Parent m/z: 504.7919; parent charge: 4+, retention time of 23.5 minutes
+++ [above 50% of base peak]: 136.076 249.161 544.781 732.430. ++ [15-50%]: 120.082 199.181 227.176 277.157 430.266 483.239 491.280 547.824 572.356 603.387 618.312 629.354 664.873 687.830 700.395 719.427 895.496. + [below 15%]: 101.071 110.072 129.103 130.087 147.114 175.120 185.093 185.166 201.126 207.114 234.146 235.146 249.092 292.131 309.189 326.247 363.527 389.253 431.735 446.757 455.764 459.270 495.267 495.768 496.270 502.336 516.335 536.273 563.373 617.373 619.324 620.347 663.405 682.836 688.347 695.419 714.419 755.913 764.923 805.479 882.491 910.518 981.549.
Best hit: LLVYQAAYLASQHKPVSK (99%)
Molecular formula: C94H150N24O25; Calculated monoisotopic mass: 2015.1204 Da; Intensity explained: 51%; Backbone bonds with an ion: 12 of 17; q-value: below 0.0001; Protein match: Acyl-CoA dehydrogenase (DEACI_1119, A0A8S0XAY4); Location: 297-314; Taxon: Acididesulfobacillus acetoxydans; Observed mass: 2015.138 Da; Order not fixed by the main ion series: Y4-Q5, S11-Q12, H13-K14, P15-V16
Annotation:
101.071 imm. Q
110.072 imm. H
129.103 y1-H2O
130.087 y1-NH3
136.076 imm. Y
147.114 y1
199.181 a2
227.176 b2
234.146 y2
249.161 int(YL-CO)
277.157 int(YL)
326.247 b3
430.266 y4
446.757 y8-H2O²⁺
455.764 y8²⁺
491.280 y9²⁺
547.824 y10²⁺
617.373 b5
620.347 y11-H2O²⁺
629.354 y11²⁺
664.873 y12²⁺
695.419 y6
700.395 y13²⁺
755.913 y14-NH3²⁺
805.479 y7-H2O
895.496 y16²⁺
910.518 y8
981.549 y9
Likely also present: GAYFINVAR, charge 2, m/z 505.78; its peaks: y1 175.120, b3 292.131, y4 459.270, y5 572.356, y6 719.427, y7 882.491

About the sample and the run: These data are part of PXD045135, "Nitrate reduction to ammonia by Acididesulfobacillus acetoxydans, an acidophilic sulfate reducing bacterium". The sample was prepared from Acididesulfobacillus acetoxydans. enzyme=trypsin. Fragmentation was carried out by HCD, with Orbitrap Exploris 480 as the instrument.